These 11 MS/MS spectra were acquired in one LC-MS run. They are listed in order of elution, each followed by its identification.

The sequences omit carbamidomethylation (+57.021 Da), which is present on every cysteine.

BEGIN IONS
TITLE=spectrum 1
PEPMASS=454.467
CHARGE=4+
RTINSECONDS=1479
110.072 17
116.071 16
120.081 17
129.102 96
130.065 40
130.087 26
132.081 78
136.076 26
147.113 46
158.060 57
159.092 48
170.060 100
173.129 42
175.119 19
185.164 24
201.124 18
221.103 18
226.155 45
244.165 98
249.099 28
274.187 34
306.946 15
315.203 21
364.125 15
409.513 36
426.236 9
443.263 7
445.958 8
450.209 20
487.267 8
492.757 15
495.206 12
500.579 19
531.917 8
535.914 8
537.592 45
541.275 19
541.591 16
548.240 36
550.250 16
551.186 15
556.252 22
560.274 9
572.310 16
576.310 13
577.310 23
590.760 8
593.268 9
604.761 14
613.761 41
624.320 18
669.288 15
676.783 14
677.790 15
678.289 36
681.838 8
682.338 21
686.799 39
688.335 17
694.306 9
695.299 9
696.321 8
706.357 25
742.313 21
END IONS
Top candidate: WEHDKFREDEQAPK, high
Cleavages seen: 9 of 13 | Protein: Protein CASC3 (CASC3, O15234) | Neutral mass: 1813.839 Da
Peak assignments:
mz,ion
147.113,y1
244.165,y2
315.203,y3
443.263,y4
572.310,y5
560.274,y9++
624.320,y10++
681.838,y11++
500.579,y12+++
686.799,b10++
129.102,y1-H2O
130.087,y1-NH3
226.155,y2-H2O
426.236,y4-NH3
556.252,b8-NH3++
613.761,b9-NH3++
677.790,b10-H2O++
742.313,b11-NH3++
450.209,prec-NH3++++
110.072,immonium H
120.081,immonium F
159.092,immonium W

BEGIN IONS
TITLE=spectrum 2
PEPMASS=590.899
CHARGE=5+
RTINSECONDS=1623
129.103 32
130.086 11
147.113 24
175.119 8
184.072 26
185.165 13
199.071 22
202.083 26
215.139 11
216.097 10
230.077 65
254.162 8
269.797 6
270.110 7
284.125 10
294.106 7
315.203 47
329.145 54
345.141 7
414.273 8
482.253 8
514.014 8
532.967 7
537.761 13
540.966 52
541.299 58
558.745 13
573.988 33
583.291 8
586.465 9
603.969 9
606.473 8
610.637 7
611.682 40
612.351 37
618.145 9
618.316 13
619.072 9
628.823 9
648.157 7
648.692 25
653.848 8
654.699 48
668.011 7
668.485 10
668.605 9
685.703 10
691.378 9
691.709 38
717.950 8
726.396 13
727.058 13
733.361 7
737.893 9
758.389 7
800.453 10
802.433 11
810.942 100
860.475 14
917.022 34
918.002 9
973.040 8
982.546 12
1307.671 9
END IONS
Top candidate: NDVGGGGSESQELVPRPGGNNKEKEVPAK isolated at M+1, fairly high
Cleavages seen: 11 of 28 | Protein: Smad nuclear-interacting protein 1 (SNIP1, Q8TAD8) | Neutral mass: 2949.459 Da (M+1 peak)
Peak assignments:
mz,ion
147.113,y1
315.203,y3
414.273,y4
800.453,y7
810.942,y15++
540.966,y15+++
860.475,y16++
573.988,y16+++
917.022,y17++
611.682,y17+++
654.699,y18+++
726.396,y20+++
230.077,b2
329.145,b3
129.103,y1-H2O
130.086,y1-NH3
802.433,y15-NH3++
973.040,y18-NH3++
202.083,a2
216.097,SQ internal
254.162,PR internal
345.141,ESQ internal
541.299,y15+++ isotope

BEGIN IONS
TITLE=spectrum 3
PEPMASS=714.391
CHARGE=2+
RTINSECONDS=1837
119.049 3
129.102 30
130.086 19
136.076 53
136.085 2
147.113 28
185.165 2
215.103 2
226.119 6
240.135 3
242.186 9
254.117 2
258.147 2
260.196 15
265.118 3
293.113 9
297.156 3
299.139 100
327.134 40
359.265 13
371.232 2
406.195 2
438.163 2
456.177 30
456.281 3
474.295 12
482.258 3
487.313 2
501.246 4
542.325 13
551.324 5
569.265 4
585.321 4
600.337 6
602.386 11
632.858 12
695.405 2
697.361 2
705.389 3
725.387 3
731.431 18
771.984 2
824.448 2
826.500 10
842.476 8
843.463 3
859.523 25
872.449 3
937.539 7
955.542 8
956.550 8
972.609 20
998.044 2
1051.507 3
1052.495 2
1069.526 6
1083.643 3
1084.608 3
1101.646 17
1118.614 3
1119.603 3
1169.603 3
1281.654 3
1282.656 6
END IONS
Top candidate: YYELKEKDVLK, high
Cleavages seen: 10 of 10 | Protein: Smad nuclear-interacting protein 1 (SNIP1, Q8TAD8) | Neutral mass: 1426.767 Da
Peak assignments:
mz,ion
147.113,y1
260.196,y2
359.265,y3
474.295,y4
602.386,y5
731.431,y6
859.523,y7
972.609,y8
1101.646,y9
551.324,y9++
632.858,y10++
327.134,b2
456.177,b3
569.265,b4
697.361,b5
1069.526,b8
1281.654,b10
129.102,y1-H2O
130.086,y1-NH3
242.186,y2-H2O
456.281,y4-H2O
1083.643,y9-H2O
1084.608,y9-NH3
542.325,y9-H2O++
438.163,b3-H2O
1051.507,b8-H2O
1052.495,b8-NH3
299.139,a2
705.389,prec-H2O++
215.103,DV internal
240.135,KE-H2O internal
258.147,KE internal
265.118,YE-CO internal
293.113,YE internal
371.232,ELK internal
406.195,YEL internal
136.076,immonium Y

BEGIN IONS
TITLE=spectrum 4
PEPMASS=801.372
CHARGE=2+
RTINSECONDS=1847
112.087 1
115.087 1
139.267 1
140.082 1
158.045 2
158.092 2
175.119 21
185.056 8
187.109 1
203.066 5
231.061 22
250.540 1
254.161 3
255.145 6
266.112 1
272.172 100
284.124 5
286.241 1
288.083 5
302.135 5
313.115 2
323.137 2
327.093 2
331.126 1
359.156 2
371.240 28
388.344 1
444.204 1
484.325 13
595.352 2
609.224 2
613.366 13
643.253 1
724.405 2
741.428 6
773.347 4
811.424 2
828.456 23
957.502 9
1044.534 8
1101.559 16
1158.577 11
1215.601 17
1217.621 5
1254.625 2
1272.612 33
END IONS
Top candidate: N(+0.98)DVGGGGSESQELVPR, high
Cleavages seen: 14 of 15 | Protein: Smad nuclear-interacting protein 1 (SNIP1, Q8TAD8) | Neutral mass: 1600.729 Da
Peak assignments:
mz,ion
175.119,y1
272.172,y2
371.240,y3
484.325,y4
613.366,y5
741.428,y6
828.456,y7
957.502,y8
1044.534,y9
1101.559,y10
1158.577,y11
1215.601,y12
1272.612,y13
231.061,b2
158.092,y1-NH3
254.161,y2-H2O
255.145,y2-NH3
595.352,y5-H2O
724.405,y6-NH3
811.424,y7-NH3
1254.625,y13-H2O
203.066,a2
302.135,a3
331.126,GGSE internal
112.087,immonium R-NH3

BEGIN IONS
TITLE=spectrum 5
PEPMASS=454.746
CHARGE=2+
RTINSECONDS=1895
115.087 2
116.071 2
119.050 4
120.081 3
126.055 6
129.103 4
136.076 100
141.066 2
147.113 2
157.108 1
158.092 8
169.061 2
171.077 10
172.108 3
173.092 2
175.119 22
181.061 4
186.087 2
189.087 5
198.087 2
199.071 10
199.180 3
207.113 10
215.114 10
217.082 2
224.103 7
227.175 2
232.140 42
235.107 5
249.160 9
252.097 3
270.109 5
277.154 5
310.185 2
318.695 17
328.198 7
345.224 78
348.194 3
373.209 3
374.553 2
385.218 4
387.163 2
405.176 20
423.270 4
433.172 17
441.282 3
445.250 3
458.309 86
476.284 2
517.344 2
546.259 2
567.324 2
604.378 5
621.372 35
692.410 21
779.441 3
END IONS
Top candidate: Q(+0.98)SAYLLGR, high
Cleavages seen: 7 of 7 | Protein: Smad nuclear-interacting protein 1 (SNIP1, Q8TAD8) | Neutral mass: 907.477 Da
Peak assignments:
mz,ion
175.119,y1
232.140,y2
345.224,y3
458.309,y4
621.372,y5
692.410,y6
779.441,y7
217.082,b2
157.108,y1-H2O
158.092,y1-NH3
215.114,y2-NH3
328.198,y3-NH3
441.282,y4-NH3
199.071,b2-H2O
270.109,b3-H2O
433.172,b4-H2O
546.259,b5-H2O
189.087,a2
199.180,LL-CO internal
207.113,AY-CO internal
227.175,LL internal
235.107,AY internal
249.160,YL-CO internal
277.154,YL internal
348.194,AYL internal
136.076,immonium Y

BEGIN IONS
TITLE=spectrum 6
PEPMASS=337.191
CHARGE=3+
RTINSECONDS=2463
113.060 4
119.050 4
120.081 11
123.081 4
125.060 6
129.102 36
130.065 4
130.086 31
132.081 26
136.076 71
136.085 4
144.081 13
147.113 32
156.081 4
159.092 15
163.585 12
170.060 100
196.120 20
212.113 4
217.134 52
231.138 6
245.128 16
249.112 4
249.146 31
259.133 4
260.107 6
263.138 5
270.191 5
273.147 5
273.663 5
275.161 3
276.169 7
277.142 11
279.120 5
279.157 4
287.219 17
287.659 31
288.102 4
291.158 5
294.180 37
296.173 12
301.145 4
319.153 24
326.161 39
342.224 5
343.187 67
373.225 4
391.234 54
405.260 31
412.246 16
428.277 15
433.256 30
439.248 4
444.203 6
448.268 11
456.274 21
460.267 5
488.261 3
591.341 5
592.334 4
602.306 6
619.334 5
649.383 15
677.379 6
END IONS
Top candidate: WRLYPFK, high
Cleavages seen: 6 of 6 | Protein: Smad nuclear-interacting protein 1 (SNIP1, Q8TAD8) | Neutral mass: 1008.551 Da
Peak assignments:
mz,ion
147.113,y1
294.180,y2
391.234,y3
196.120,y3++
412.246,y6++
343.187,b2
456.274,b3
619.334,b4
129.102,y1-H2O
130.086,y1-NH3
276.169,y2-H2O
373.225,y3-H2O
326.161,b2-NH3
163.585,b2-NH3++
439.248,b3-NH3
602.306,b4-NH3
428.277,a3
591.341,a4
217.134,PF-CO internal
245.128,PF internal
270.191,RL internal
433.256,RLY internal
120.081,immonium F
136.076,immonium Y
159.092,immonium W

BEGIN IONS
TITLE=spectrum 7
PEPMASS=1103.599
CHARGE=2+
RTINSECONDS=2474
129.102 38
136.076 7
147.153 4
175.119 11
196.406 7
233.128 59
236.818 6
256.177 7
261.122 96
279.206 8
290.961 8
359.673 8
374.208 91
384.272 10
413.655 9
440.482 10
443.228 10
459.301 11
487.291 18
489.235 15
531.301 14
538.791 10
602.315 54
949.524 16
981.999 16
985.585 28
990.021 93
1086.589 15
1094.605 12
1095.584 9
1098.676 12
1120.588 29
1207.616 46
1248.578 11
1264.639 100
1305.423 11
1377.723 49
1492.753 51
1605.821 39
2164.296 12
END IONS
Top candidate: VKPYIIDLGSGNGTFLNNKR, high
Cleavages seen: 10 of 19 | Protein: Smad nuclear-interacting protein 1 (SNIP1, Q8TAD8) | Neutral mass: 2205.183 Da
Peak assignments:
mz,ion
175.119,y1
531.301,y4
949.524,y8
1120.588,y10
1207.616,y11
1264.639,y12
1377.723,y13
1492.753,y14
1605.821,y15
990.021,y18++
1094.605,prec-H2O++
233.128,PY-CO internal
261.122,PY internal
374.208,PYI internal
487.291,PYII internal
602.315,PYIID internal
136.076,immonium Y

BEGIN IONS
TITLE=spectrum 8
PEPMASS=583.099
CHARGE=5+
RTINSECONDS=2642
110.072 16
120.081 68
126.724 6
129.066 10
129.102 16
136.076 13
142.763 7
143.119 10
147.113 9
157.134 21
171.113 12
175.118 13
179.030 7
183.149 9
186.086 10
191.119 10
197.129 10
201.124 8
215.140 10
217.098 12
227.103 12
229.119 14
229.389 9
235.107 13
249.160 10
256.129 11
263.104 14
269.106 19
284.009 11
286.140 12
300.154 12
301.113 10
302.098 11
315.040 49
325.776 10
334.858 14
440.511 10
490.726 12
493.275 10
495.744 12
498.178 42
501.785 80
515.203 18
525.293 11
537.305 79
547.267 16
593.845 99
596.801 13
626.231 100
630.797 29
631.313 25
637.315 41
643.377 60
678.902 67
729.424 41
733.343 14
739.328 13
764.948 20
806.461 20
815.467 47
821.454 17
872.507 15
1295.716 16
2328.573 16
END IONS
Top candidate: HMDGGQIDGQEITATAVLAPWPRPPPR isolated at M+1, fairly high
Cleavages seen: 13 of 26 | Protein: RNA-binding protein with serine-rich domain 1 (RNPS1, Q15287) | Neutral mass: 2910.459 Da (M+1 peak)
Peak assignments:
mz,ion
175.118,y1
501.785,y8++
334.858,y8+++
537.305,y9++
593.845,y10++
643.377,y11++
678.902,y12++
729.424,y13++
764.948,y14++
815.467,y15++
269.106,b2
498.178,b5
626.231,b6
739.328,b7
493.275,y8-NH3++
806.461,y15-H2O++
143.119,AV-CO internal
171.113,AV internal
186.086,GQ internal
197.129,IT-H2O internal
201.124,ID-CO internal
215.140,IT internal
229.119,ID internal
286.140,IDG internal
301.113,DGQ internal
110.072,immonium H

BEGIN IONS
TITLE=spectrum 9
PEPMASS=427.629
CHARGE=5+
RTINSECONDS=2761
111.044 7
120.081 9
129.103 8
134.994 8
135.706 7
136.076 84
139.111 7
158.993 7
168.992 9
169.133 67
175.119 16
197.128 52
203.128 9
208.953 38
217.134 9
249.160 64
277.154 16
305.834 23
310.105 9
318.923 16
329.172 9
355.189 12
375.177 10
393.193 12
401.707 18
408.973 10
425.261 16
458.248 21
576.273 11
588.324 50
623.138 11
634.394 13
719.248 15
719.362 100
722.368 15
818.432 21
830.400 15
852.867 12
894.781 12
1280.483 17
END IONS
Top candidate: LYPFKNDEVLPVMYIHR, fairly high
Cleavages seen: 7 of 16 | Protein: Smad nuclear-interacting protein 1 (SNIP1, Q8TAD8) | Neutral mass: 2133.109 Da
Peak assignments:
mz,ion
175.119,y1
425.261,y3
588.324,y4
719.362,y5
818.432,y6
458.248,y7++
305.834,y7+++
277.154,b2
249.160,a2
169.133,PV-CO internal
197.128,PV internal
120.081,immonium F
136.076,immonium Y

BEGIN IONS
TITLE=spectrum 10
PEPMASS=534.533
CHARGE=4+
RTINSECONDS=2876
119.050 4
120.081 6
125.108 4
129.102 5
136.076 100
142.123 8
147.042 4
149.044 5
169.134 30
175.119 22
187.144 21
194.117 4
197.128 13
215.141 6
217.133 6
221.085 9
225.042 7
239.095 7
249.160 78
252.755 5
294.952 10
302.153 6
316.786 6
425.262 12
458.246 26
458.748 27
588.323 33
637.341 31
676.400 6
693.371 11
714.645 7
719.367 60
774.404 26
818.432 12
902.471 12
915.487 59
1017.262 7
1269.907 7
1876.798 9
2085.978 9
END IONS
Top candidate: LYPFKNDEVLPVMYIHR isolated at M+1, fairly high
Cleavages seen: 6 of 16 | Protein: Smad nuclear-interacting protein 1 (SNIP1, Q8TAD8) | Neutral mass: 2134.103 Da (M+1 peak)
Peak assignments:
mz,ion
175.119,y1
425.262,y3
588.323,y4
719.367,y5
818.432,y6
915.487,y7
458.246,y7++
249.160,a2
169.134,PV-CO internal
197.128,PV internal
120.081,immonium F
136.076,immonium Y
458.748,y7++ isotope

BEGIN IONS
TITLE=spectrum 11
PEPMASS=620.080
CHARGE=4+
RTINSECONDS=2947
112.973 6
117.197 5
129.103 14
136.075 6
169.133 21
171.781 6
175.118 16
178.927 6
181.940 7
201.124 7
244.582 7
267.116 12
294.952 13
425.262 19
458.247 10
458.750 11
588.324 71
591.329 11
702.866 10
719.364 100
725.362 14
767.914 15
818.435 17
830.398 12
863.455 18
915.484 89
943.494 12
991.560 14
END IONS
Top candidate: WRLYPFKNDEVLPVMYIHR isolated at M+1, fairly high
Cleavages seen: 8 of 18 | Protein: Smad nuclear-interacting protein 1 (SNIP1, Q8TAD8) | Neutral mass: 2476.291 Da (M+1 peak)
Peak assignments:
mz,ion
175.118,y1
425.262,y3
588.324,y4
719.364,y5
818.435,y6
915.484,y7
458.247,y7++
863.455,b6
991.560,b7
136.075,immonium Y
458.750,y7++ isotope

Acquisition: Derived from Homo sapiens. Protease: trypsin. The spectra were recorded with HCD fragmentation.